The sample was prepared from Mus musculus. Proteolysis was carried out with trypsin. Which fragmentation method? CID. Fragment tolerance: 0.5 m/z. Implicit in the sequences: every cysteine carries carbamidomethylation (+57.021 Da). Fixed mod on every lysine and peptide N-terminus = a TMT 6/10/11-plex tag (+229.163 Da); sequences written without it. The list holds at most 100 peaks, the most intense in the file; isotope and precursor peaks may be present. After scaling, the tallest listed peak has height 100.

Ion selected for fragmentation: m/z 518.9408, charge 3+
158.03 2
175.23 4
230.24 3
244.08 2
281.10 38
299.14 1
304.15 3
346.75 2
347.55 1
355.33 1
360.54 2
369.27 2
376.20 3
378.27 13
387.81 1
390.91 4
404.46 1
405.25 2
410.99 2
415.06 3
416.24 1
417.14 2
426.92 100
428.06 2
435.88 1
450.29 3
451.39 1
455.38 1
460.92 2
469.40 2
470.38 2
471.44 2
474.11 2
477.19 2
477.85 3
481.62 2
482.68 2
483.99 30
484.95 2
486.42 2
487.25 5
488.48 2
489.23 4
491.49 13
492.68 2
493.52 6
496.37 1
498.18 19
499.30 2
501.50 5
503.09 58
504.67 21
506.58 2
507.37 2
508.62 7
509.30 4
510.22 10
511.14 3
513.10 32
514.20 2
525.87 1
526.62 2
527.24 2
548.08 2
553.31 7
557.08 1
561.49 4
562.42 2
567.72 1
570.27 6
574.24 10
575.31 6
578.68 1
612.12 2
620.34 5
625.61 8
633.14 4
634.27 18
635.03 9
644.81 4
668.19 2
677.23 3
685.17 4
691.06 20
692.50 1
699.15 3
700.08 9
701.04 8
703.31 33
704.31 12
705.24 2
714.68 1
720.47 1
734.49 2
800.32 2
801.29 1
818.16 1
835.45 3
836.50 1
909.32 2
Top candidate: RTYSDEASQLR
ID confidence: 99%
PTMs: only the fixed ones; Formula: C62[13C]4H108N19[15N]O23; Calculated mass: 1553.8001 Da; Precursor mass error: +0.3 ppm; Matched intensity: 47%; Backbone bonds with an ion: 7 of 10; Taxon: Mus musculus; Observed mass: 1553.801 Da
Peaks accounted for: 426.92 -> b5++; 487.25 -> b2; 491.49 -> b6++; 503.09 -> y4; 513.10 -> precursor-H2O+++; 570.27 -> b8++; 574.24 -> y5; 625.61 -> b9-H2O++ or b9-NH3++; 634.27 -> b9++; 691.06 -> b10++; 703.31 -> y6; 704.31 -> y6 isotope